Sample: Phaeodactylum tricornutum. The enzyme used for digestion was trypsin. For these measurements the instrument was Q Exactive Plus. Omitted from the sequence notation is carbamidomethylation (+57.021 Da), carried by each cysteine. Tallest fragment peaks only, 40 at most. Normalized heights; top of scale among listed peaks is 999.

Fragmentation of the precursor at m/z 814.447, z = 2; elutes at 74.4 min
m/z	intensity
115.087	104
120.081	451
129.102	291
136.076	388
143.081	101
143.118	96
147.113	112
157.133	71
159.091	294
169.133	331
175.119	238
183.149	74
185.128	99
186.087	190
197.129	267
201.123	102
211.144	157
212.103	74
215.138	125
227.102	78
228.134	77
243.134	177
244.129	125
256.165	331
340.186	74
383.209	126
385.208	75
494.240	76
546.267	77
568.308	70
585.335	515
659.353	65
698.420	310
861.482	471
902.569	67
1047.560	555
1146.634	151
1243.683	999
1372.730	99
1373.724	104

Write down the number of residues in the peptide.
Length: 14 residues.

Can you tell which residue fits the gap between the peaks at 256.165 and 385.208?
The interval measures 129.043 and matches glutamate (E), residue mass 129.043.

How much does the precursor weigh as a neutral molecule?
The m/z less the proton mass (1.00728), all multiplied by 2, is 1626.879 Da.

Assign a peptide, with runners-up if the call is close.
AAIEPVWYLPELAR
Confidence in the match: near certain

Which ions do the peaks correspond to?
175.119 y1 +R | 585.335 y5 | 698.420 y6 +L | 861.482 y7 +Y | 1047.560 y8 +W | 1146.634 y9 +V | 1243.683 y10 +P | 1372.730 y11 +E | 143.081 b2 +AA | 256.165 b3 +I | 385.208 b4 +E | 568.308 y5-NH3 | 115.087 a2 | 157.133 AI-CO internal | 169.133 PV-CO internal | 183.149 LP-CO internal | 185.128 AI internal | 197.129 PV internal | 211.144 LP internal | 215.138 IE-CO internal | 227.102 EP internal | 243.134 IE internal | 340.186 IEP internal | 383.209 PVW internal | 546.267 PVWY internal | 659.353 PVWYL internal | 136.076 imm(Y) | 159.091 imm(W) | 1373.724 y11 isotope

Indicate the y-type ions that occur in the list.
y1, y5, y6, y7, y8, y9, y10 and y11.